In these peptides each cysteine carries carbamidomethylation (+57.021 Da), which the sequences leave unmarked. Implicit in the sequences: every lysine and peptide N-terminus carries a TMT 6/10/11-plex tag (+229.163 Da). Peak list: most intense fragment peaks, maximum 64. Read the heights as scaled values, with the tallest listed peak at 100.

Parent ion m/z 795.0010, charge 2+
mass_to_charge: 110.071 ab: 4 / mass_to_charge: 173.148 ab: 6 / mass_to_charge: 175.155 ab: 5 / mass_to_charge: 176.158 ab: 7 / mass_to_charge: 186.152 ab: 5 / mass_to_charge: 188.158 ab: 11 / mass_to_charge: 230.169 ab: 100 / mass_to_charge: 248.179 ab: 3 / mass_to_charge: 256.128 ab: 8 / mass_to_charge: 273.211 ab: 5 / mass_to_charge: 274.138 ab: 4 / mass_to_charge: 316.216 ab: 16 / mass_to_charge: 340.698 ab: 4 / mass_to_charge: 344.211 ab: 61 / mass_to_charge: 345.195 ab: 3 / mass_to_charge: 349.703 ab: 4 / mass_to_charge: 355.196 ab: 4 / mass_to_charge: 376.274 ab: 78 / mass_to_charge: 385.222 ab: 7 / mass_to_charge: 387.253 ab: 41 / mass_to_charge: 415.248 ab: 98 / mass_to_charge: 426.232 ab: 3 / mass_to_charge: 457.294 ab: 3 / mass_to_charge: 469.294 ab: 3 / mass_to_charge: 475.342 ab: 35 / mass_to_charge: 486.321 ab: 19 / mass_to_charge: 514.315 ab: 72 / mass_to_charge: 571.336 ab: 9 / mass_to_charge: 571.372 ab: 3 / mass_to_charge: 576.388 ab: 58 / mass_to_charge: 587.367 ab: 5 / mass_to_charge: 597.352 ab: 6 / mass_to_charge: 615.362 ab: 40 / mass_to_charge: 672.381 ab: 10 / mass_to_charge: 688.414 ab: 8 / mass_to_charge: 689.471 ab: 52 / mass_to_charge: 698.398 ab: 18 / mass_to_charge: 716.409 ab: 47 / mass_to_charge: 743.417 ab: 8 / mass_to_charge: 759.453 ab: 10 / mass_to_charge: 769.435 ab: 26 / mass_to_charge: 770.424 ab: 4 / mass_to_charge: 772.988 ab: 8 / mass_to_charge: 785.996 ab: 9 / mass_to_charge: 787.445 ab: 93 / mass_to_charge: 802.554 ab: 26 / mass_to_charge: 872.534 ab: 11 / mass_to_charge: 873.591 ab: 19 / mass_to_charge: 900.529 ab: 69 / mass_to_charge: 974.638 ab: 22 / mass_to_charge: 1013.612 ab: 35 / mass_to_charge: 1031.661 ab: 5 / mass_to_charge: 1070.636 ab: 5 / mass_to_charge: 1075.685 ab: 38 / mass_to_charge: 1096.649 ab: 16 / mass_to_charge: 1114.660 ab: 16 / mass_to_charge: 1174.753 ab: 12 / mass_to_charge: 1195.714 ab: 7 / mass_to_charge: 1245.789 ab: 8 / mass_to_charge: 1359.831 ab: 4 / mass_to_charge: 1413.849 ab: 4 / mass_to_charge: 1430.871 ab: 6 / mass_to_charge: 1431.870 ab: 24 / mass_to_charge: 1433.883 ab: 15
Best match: NAVTTAILTVK
Confidence in the match: secure
Elemental formula: C66[13C]8H131N15[15N]2O20 | Calculated monoisotopic mass: 1587.9965 Da | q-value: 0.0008 | Precursor neutral mass: 1587.987 Da | Peptide ends: one end was not made by the enzyme | Residues whose order the peaks leave open: none
Fragment matches:
cleaved tag: 230.169
internal-TTA-H2O: 256.128
internal-TTA: 274.138
a(1): 316.216
b(1): 344.211
y(1): 376.274
a(2): 387.253
b(2): 415.248
y(2): 475.342
a(3): 486.321
b(3): 514.315
y(3): 576.388
a(4): 587.367
b(4)-H2O: 597.352
b(4): 615.362
a(5): 688.414
y(4): 689.471
b(5)-H2O: 698.398
b(5): 716.409
a(6): 759.453
b(6)-H2O: 769.435
b(6)-NH3: 770.424
precursor-H2O(2+): 785.996
b(6): 787.445
y(5): 802.554
a(7): 872.534
y(6): 873.591
b(7): 900.529
y(7): 974.638
b(8): 1013.612
y(8): 1075.685
b(9)-H2O: 1096.649
b(9): 1114.660
y(9): 1174.753
b(10)-H2O: 1195.714
y(10): 1245.789

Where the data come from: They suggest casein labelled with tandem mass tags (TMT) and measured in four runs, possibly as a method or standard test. Protease for the digest: trypsin. Fragmented using HCD.